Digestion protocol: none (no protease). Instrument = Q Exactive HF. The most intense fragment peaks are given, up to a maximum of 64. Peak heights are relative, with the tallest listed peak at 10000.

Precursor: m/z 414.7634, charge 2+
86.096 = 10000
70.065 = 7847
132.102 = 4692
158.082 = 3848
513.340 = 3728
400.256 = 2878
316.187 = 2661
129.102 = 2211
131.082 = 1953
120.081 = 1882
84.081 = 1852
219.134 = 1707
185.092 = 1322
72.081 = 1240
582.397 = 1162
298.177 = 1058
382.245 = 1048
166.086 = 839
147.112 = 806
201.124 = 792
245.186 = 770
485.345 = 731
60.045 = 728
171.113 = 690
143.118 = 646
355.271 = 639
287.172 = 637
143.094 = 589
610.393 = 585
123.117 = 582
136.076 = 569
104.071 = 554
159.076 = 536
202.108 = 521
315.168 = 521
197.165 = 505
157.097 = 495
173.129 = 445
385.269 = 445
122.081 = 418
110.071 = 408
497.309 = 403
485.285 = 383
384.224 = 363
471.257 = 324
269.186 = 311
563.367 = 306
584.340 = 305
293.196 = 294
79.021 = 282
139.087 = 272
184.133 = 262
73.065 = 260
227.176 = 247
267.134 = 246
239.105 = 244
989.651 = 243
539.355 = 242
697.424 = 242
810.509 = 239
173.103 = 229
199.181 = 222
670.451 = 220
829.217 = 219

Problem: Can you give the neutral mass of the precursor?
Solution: From (m/z − 1.00728) × 2 we get 827.512 Da.

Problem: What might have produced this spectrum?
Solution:
1) SAKILPSL (secure, 99%)

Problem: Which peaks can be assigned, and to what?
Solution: 60.045 a1, 70.065 imm P, 84.081 imm K-NH3, 86.096 imm L/I, 131.082 a2, 132.102 y1, 157.097 internal-PS-CO, 159.076 b2, 185.092 internal-PS, 199.181 internal-IL-CO, 201.124 y2-H2O, 219.134 y2, 227.176 internal-IL, 287.172 b3, 298.177 y3-H2O, 316.187 y3, 355.271 internal-KIL, 382.245 b4-H2O, 400.256 b4, 485.345 a5, 513.340 b5, 582.397 a6, 610.393 b6, 670.451 y6, 697.424 b7

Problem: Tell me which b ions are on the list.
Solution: b2, b3, b4, b5, b6 and b7.

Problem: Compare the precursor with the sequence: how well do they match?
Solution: Against the calculated m/z of 414.7631, the error is +0.7 ppm.